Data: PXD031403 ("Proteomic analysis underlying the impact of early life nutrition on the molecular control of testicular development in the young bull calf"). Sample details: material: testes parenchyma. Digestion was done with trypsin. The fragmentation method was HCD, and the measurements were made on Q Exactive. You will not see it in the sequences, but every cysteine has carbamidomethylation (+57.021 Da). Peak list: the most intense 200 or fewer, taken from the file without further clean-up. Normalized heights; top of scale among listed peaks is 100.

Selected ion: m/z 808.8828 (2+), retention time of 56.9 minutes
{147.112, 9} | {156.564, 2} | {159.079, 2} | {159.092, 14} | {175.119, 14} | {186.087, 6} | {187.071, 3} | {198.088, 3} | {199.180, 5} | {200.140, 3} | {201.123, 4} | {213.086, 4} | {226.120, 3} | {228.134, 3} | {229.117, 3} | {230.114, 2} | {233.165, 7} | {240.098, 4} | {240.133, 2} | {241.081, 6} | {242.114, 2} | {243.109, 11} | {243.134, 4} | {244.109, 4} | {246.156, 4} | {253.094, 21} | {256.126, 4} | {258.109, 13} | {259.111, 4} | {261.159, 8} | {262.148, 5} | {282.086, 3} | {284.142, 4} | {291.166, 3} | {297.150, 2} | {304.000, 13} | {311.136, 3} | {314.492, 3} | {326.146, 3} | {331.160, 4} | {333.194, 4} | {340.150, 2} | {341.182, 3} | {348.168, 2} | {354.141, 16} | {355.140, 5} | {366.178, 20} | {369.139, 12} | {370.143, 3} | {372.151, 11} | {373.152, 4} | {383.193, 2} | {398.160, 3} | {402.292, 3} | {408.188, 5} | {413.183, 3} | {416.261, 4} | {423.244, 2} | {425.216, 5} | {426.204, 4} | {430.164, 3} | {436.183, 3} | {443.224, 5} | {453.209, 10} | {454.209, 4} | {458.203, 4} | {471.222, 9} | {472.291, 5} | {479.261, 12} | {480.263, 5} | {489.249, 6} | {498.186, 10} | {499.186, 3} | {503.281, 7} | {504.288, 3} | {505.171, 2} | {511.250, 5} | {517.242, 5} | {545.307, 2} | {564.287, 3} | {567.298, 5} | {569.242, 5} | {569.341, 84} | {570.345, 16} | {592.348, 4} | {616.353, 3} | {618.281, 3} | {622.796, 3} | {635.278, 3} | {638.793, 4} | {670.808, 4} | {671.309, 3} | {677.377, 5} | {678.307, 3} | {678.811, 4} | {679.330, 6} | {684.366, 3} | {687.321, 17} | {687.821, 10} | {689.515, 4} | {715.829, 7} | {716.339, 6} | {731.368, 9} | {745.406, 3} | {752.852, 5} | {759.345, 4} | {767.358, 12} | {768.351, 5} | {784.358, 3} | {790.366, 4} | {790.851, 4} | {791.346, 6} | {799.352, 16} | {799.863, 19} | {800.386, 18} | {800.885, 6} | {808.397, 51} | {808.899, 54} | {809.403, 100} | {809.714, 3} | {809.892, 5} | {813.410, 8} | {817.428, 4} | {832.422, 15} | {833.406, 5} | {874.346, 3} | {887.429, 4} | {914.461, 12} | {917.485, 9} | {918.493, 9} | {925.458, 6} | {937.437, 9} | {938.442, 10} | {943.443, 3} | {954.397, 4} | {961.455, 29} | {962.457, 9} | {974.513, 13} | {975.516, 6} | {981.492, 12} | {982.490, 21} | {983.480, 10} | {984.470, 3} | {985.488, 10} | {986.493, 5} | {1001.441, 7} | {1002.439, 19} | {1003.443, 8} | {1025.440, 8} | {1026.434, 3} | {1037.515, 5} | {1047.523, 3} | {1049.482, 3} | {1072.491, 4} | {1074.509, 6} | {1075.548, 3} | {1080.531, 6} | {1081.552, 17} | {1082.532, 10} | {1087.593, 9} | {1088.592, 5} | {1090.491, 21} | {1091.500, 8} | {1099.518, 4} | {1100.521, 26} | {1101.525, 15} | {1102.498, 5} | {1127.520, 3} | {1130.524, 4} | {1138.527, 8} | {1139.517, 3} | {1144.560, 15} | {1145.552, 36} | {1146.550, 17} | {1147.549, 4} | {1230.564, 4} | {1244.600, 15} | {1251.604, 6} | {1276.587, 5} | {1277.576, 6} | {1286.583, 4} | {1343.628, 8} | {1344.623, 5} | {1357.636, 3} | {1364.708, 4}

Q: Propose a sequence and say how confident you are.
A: SSVGWDATEDPPISR
Chance of being right: 0.99

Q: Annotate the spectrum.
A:
175.119 → y1
262.148 → y2
472.291 → y4
569.341 → y5
684.366 → y6
813.410 → y7
914.461 → y8
985.488 → y9
1100.521 → y10
1286.583 → y11
1343.628 → y12
331.160 → b4
517.242 → b5
1082.532 → y10-H2O
635.278 → y11-NH3^2+
256.126 → b3-H2O
489.249 → a5
799.863 → precursor-H2O^2+
373.152 → internal-WDA
458.203 → internal-VGWD
159.092 → imm W
570.345 → y5 iso1
986.493 → y9 iso1
1101.525 → y10 iso1
1344.623 → y12 iso1

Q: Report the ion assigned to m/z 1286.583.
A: The ion y11 gives the peak at m/z 1286.583; it corresponds to the last 11 residues (WDATEDPPISR), charge 1+.

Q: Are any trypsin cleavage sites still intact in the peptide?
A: It has none.

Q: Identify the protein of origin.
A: Rho GTPase activating protein 25 (ARHGAP25, F6R1C7), residues 405 to 419.

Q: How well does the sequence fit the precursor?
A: +2.0 ppm, based on a calculated m/z of 808.8812.